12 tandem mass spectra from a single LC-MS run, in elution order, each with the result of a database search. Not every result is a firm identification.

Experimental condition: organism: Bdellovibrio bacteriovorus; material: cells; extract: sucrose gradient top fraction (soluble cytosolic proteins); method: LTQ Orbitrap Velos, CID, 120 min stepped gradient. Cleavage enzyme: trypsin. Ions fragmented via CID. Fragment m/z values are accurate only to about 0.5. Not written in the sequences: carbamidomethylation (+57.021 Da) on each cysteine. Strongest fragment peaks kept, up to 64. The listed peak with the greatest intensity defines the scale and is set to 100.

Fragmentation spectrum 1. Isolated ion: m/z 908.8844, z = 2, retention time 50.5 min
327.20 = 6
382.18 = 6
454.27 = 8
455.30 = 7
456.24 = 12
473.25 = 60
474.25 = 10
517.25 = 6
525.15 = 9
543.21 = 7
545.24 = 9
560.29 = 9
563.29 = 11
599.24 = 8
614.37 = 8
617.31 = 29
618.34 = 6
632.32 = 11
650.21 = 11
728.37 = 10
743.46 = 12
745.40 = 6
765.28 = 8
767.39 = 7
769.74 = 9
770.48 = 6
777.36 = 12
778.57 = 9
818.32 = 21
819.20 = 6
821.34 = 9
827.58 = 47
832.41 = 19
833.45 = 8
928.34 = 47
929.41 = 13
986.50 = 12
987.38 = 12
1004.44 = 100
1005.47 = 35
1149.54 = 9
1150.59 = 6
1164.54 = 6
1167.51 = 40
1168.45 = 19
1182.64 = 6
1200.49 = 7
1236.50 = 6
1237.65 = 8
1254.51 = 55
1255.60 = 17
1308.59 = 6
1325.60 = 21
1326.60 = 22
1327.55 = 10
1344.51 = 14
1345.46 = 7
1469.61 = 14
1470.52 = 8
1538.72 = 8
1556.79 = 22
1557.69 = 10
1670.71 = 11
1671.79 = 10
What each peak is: 1004.44 y10; 473.25 y4; 1254.51 y12; 827.58 y17++; 928.34 b9; 1167.51 y11; 1005.47 y10 isotope; 617.31 y6; 1556.79 y16; 1326.60 b14-H2O; 818.32 y17-H2O++; 1325.60 y13; 832.41 y8; 1168.45 y11 isotope; 1255.60 y12 isotope; 1469.61 y15; 1344.51 b14; 929.41 b9 isotope; 987.38 y10-NH3; 456.24 y4-NH3; 986.50 y10-H2O; 650.21 b7; 1670.71 b17; 563.29 b6; 632.32 b7-H2O; 1557.69 y16 isotope; 728.37 y7-NH3; 1671.79 b17 isotope; 545.24 b6-H2O; 1149.54 y11-H2O; 560.29 y5; 1470.52 y15 isotope; 1538.72 y16-H2O or b16-NH3; 833.45 y8 isotope; 599.24 y6-H2O; 1237.65 y12-NH3; 1345.46 b14 isotope; 1200.49 b12; 543.21 y5-NH3; 1150.59 y11-H2O isotope; 1236.50 y12-H2O; 745.40 y7; 618.34 y6 isotope; 1308.59 y13-NH3
Possible sequences:
- YPSGSASYN(deam)GSQGSPNDK (prob. 98%)
Backbone bonds with an ion: 14 of 17
From protein: Putative Flp pilus-assembly TadG-like N-terminal domain-containing protein (Bd0148, Q6MRD9)

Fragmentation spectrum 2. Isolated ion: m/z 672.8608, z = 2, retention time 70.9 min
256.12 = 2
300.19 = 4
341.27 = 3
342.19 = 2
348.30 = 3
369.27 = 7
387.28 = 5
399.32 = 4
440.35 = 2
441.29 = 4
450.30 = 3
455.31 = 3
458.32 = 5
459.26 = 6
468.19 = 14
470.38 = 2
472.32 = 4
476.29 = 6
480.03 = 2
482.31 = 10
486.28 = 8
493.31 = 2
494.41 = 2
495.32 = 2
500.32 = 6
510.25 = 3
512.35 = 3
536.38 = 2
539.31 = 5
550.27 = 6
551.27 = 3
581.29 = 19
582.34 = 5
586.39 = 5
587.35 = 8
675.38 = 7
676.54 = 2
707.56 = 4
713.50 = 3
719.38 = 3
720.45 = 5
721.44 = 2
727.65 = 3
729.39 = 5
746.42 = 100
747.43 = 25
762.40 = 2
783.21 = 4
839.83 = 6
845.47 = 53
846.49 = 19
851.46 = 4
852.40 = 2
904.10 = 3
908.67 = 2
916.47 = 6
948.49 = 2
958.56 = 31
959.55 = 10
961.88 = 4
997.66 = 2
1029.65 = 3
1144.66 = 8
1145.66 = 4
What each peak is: 746.42 y7; 845.47 y8; 958.56 y9; 747.43 y7 isotope; 581.29 b6-H2O; 846.49 y8 isotope; 959.55 y9 isotope; 482.31 b5-H2O; 1144.66 y11; 587.35 y5-NH3; 369.27 b4-H2O; 675.38 y6; 500.32 b5; 459.26 y4-NH3; 476.29 y4; 586.39 y5-H2O; 458.32 y4-H2O; 387.28 b4; 729.39 y7-NH3; 472.32 a5; 1145.66 y11 isotope; 851.46 b9-H2O; 713.50 a8; 1029.65 y10; 348.30 y3; 997.66 b10; 676.54 y6 isotope
Possible sequences:
- LSN(deam)ALVAAQQSNK (prob. 98%)
Backbone bonds with an ion: 8 of 12

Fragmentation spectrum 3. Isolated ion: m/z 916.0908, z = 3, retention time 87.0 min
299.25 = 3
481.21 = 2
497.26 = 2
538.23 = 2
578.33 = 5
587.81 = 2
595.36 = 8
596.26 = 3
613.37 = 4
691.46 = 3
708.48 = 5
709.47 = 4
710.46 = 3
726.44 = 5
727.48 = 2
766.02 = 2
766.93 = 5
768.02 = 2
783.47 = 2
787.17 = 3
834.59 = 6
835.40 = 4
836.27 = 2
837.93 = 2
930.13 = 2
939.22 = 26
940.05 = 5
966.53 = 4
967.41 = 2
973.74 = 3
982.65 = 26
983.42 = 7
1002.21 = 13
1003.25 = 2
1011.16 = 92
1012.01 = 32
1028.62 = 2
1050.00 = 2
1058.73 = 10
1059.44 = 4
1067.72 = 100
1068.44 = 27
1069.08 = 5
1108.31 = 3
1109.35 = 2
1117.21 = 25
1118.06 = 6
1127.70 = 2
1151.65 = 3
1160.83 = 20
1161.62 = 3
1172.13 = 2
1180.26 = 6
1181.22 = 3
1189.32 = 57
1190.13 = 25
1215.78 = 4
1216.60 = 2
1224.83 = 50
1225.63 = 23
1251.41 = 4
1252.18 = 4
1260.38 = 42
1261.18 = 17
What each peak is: 1067.72 y21++; 1011.16 y20++; 1189.32 y24++; 1224.83 y25++; 1260.38 y26++; 939.22 y18++; 982.65 y19++; 1117.21 y22++; 1160.83 y23++; 1002.21 y20-H2O++; 1058.73 y21-H2O++; 595.36 b7-H2O; 726.44 b8; 766.93 y14++; 708.48 b8-H2O; 613.37 b7; 966.53 y9; 299.25 b3; 727.48 b8 isotope; 967.41 y9 isotope; 783.47 b9; 587.81 y11++; 497.26 b6-NH3; 1127.70 b13; 1028.62 b12
Possible sequences:
- NLAAGSVIGSGTVSNEDHAN(deam)GSSCLAEK (prob. 75%)

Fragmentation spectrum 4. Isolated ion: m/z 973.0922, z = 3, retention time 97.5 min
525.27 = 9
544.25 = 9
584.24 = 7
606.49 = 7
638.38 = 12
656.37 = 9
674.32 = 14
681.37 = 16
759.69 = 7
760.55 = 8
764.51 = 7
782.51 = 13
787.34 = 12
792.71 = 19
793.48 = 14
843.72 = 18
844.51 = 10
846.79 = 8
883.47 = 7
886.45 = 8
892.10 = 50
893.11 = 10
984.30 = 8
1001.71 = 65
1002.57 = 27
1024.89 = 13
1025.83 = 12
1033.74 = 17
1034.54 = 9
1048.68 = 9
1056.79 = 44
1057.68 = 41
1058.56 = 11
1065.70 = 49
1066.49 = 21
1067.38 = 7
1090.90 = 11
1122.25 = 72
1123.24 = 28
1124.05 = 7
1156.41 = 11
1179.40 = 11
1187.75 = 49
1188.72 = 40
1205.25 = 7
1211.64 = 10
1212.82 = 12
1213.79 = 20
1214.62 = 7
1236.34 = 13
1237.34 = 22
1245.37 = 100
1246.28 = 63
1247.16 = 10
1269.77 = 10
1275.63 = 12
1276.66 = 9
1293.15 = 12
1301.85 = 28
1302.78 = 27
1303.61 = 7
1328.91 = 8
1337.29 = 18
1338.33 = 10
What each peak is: 1245.37 y23++; 1122.25 y21++; 1001.71 y19++; 892.10 y25+++; 1065.70 y20++; 1187.75 y22++; 1301.85 y24++; 1337.29 y25++; 843.72 y16++; 681.37 y6; 674.32 b7; 782.51 y7; 638.38 y12++ or y18-H2O+++; 1275.63 y12; 787.34 b8; 1276.66 y12 isotope; 544.25 y5; 525.27 b6-H2O; 984.30 y9; 883.47 y8
Possible sequences:
- DGAALDMLQAMNTGHDGSM(ox)TTTHANSPR with an M+1 precursor (prob. 55%)
- DGAALDMLQAMN(deam)TGHDGSM(ox)TTTHANSPR (prob. 40%)
- DGAALDMLQ(deam)AMNTGHDGSM(ox)TTTHANSPR (prob. 5%)

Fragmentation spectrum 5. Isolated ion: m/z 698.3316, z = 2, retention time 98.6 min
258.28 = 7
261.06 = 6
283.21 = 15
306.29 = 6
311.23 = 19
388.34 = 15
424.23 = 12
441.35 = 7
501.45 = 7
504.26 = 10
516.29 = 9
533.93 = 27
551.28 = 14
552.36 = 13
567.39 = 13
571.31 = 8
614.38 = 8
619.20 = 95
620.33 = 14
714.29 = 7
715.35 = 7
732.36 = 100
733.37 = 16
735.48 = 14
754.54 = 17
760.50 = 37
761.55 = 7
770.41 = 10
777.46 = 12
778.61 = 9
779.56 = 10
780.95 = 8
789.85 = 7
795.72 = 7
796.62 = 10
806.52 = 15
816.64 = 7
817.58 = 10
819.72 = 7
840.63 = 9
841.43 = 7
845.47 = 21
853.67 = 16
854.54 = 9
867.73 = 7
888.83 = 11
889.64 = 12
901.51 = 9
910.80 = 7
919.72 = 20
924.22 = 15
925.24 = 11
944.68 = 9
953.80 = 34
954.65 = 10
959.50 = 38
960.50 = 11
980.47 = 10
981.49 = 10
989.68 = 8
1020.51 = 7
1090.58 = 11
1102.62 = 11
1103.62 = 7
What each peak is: 732.36 y7; 619.20 y6; 959.50 y9; 845.47 y8; 733.37 y7 isotope; 620.33 y6 isotope; 551.28 b5; 777.46 b7; 1090.58 y10; 960.50 y9 isotope; 504.26 y5; 714.29 y7-H2O; 1020.51 b10; 261.06 y2; 306.29 b3
Possible sequences:
- AAYMNILN(deam)GADNK (prob. 98%)
Backbone bonds with an ion: 8 of 12
From protein: Adventurous gliding motility protein U (agmU, Q6MMZ1)

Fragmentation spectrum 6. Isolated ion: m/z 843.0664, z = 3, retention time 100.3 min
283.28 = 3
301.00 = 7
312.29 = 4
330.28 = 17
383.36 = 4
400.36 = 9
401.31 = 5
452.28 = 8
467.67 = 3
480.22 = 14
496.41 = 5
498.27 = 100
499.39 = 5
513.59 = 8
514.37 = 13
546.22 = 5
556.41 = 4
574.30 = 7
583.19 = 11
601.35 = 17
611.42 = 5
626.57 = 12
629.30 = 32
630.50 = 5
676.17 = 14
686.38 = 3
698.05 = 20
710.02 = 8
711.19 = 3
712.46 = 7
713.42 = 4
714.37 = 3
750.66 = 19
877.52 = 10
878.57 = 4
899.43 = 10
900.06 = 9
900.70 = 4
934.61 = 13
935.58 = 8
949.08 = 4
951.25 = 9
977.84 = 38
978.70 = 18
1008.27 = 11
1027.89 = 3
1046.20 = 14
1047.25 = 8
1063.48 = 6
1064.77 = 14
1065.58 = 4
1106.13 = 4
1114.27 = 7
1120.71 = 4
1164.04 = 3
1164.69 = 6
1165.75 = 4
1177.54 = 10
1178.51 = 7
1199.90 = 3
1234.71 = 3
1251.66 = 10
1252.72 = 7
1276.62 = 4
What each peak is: 977.84 y19++; 698.05 y20+++; 750.66 y22+++; 1046.20 y20++; 676.17 y13++; 1064.77 b20++; 934.61 y9; 626.57 y6 or y12++; 583.19 y11++; 1008.27 b19++; 1251.66 y12; 899.43 y17++; 877.52 y8 or b8; 1177.54 b11; 400.36 y4; 951.25 b18++; 935.58 y9 isotope; 1178.51 b11 isotope; 1114.27 b21++; 1252.72 y12 isotope; 712.46 b7-H2O; 574.30 b5; 1164.69 y11; 383.36 y4-NH3; 1165.75 y11 isotope; 1276.62 b12; 713.42 b7-H2O isotope; 949.08 y18++; 283.28 y3-H2O; 1234.71 y12-NH3
Possible sequences:
- YDSAHGVFNADVSTEGHNLIVN(-nh3)GK (prob. 70%)

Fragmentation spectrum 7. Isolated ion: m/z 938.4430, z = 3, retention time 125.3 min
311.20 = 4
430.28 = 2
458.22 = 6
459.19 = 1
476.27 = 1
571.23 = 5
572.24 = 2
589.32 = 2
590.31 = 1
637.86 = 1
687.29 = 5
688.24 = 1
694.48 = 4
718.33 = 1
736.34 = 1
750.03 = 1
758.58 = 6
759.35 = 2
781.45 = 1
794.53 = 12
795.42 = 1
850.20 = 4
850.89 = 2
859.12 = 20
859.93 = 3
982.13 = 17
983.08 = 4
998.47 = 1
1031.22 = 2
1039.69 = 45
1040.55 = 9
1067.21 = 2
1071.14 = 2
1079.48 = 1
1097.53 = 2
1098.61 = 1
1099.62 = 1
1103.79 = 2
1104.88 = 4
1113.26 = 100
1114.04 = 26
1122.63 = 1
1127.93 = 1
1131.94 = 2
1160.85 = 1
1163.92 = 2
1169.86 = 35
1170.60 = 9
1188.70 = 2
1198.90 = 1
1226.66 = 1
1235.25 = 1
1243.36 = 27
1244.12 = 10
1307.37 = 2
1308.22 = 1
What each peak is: 1113.26 y20++; 1039.69 y19++; 1169.86 y21++; 1243.36 y22++; 859.12 y16++; 982.13 y18++; 794.53 y15++; 458.22 b4-H2O; 687.29 y6; 571.23 b5-H2O; 694.48 y13++; 311.20 b3-H2O; 1307.37 y23++; 459.19 b4-H2O isotope; 688.24 y6 isotope
Possible sequences:
- Q(deam)AQFLFDFVEAENSSGFHAPQESAR (prob. 80%)
- QAQ(deam)FLFDFVEAENSSGFHAPQESAR (prob. 5%)

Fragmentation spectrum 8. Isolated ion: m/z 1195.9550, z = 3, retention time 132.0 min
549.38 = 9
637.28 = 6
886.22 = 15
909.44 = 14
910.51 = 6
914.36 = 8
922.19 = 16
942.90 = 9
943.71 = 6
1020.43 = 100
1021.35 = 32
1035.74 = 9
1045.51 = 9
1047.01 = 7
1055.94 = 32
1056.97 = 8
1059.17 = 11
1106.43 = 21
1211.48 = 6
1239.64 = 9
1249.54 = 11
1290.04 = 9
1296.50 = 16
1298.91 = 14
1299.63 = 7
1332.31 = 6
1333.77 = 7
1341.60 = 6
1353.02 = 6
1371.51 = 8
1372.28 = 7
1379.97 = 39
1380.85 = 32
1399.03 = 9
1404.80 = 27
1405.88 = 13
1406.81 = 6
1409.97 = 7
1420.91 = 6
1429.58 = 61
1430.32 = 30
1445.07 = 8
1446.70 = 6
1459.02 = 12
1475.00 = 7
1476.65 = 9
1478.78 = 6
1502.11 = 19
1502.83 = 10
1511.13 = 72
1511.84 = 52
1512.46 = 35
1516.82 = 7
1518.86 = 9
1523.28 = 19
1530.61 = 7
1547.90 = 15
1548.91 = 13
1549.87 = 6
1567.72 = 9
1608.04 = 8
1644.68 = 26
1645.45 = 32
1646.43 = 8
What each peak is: 1020.43 y19++; 1055.94 y20++; 1404.80 y13; 1106.43 y21++; 922.19 y17++; 1547.90 b29-H2O++; 1405.88 y13 isotope; 549.38 b6-NH3; 1290.04 y24++; 1333.77 y12; 1211.48 b23++; 1446.70 a13
Possible sequences:
- ALNPGLYIYHCATAPVGMHIANGMYGLILVEPK with an M+2 precursor (prob. 65%)
- ALNPGLYIYHCATAPVGMHIAN(deam)GMYGLILVEPK with an M+1 precursor (prob. 10%)

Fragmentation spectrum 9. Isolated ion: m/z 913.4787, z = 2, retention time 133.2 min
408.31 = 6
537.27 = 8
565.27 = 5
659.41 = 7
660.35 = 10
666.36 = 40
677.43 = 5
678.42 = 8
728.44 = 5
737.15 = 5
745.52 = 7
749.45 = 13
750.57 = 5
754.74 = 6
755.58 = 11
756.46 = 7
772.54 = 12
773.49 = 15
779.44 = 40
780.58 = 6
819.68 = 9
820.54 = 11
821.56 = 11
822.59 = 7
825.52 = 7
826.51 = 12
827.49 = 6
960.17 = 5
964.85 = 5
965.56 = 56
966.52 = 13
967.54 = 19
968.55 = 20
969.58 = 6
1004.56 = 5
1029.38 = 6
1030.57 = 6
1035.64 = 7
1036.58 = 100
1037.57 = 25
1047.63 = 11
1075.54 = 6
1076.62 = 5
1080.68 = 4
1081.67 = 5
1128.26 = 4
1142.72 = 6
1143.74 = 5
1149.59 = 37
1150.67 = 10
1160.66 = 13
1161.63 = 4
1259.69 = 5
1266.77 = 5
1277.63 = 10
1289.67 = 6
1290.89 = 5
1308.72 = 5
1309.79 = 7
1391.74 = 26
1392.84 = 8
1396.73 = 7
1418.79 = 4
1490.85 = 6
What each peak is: 967.54 y9; 749.45 y7; 820.54 y8; 1047.63 a11; 660.35 y6-H2O; 678.42 y6; 1075.54 b11; 1259.69 b13; 1076.62 b11 isotope; 565.27 y5; 1308.72 y13; 750.57 y7 isotope; 1004.56 b10; 1080.68 y10
Possible sequences:
- DTVLSGGNIFAALM(ox)TAAR with an M+2 precursor (prob. 90%)
Backbone bonds with an ion: 7 of 17
From protein: Fused isobutyryl-CoA mutase (icmF, Q6MLZ8)

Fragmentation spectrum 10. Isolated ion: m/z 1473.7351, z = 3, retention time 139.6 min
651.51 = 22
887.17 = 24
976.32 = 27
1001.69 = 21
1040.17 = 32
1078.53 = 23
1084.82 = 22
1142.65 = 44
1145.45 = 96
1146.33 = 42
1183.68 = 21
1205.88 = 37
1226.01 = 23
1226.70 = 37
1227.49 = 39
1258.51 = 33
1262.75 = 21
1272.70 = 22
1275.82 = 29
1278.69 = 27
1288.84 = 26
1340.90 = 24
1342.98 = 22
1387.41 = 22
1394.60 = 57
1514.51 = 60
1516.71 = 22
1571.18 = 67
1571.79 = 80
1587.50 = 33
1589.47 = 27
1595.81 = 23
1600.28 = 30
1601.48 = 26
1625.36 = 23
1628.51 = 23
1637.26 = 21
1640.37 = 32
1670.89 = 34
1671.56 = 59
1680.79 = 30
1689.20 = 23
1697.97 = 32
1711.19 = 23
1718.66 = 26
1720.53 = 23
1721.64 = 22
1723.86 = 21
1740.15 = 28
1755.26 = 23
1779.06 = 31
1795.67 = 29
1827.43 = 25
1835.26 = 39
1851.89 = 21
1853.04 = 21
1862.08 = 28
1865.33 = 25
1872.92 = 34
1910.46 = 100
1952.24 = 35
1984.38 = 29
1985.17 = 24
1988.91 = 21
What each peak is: 1145.45 y21++; 1571.18 y28++; 1514.51 y27++; 1226.70 y22++; 1670.89 y30++; 1040.17 y19++; 1865.33 b34++; 1827.43 b33-H2O++; 1720.53 y31++; 1262.75 y11; 1851.89 y33++
Possible sequences:
- GPVAEFDFDVSILFSDILYPLEALGM(ox)GLEYTDHGPQLGFK with an M+2 precursor (prob. 80%)
- GPVAEFDFDVSILFSDILYPLEALGM(ox)GLEYTDHGPQ(deam)LGFK with an M+1 precursor (prob. 5%)
From protein: Uroporphyrinogen decarboxylase (B9G79_02225, A0A1Z3N4R5)

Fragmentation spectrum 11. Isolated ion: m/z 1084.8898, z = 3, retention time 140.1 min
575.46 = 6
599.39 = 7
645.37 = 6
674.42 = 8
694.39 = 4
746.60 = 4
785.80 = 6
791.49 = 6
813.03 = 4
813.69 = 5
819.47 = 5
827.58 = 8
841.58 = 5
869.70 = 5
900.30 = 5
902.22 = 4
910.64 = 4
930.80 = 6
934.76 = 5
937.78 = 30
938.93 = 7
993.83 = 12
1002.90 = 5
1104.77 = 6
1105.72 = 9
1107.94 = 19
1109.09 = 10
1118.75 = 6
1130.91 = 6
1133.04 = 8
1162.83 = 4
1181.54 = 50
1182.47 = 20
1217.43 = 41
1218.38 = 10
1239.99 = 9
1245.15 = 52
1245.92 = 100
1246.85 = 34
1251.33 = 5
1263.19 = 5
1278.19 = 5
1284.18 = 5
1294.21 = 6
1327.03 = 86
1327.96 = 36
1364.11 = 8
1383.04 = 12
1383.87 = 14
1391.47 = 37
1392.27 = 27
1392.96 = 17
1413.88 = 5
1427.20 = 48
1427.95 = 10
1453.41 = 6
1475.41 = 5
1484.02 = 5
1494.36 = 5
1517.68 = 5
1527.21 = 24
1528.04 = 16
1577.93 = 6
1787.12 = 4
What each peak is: 1327.03 y24++; 1245.15 y23++; 1181.54 y21++; 1217.43 y10; 1391.47 y25++; 1527.21 y28++; 1107.94 y20++; 993.83 y18++; 1218.38 y10 isotope; 599.39 b6; 819.47 b8; 694.39 y12++
Possible sequences:
- VVSLAEYGAFVELGEGIEGLIHVSEMSWTK with an M+2 precursor (prob. 90%)
Backbone bonds with an ion: 10 of 29

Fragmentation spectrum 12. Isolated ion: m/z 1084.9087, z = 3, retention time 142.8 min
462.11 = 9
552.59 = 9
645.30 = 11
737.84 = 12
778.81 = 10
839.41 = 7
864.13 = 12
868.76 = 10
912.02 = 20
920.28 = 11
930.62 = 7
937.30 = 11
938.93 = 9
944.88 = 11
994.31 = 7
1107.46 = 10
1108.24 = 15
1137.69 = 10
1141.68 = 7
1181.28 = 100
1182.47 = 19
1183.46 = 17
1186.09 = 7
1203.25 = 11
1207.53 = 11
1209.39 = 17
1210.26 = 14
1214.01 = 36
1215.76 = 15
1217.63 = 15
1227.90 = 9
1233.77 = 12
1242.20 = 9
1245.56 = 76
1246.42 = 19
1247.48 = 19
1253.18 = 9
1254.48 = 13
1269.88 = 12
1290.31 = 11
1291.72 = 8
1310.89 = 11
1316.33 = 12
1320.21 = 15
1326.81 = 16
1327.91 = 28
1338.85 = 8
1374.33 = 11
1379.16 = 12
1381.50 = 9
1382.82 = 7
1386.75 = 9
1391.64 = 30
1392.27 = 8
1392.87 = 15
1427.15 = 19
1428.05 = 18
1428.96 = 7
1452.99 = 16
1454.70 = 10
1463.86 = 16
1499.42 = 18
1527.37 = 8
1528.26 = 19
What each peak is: 1245.56 y12-H2O; 1247.48 b23++; 1246.42 y12-H2O isotope; 1452.99 y27++; 645.30 y7; 937.30 b18++; 462.11 b5; 1338.85 y25++; 994.31 b19++; 839.41 y16++; 930.62 y26+++
Possible sequences:
- AFGADLLISDTVIEKIGEDFKTELAGAAEVK with an M+2 precursor (prob. 50%)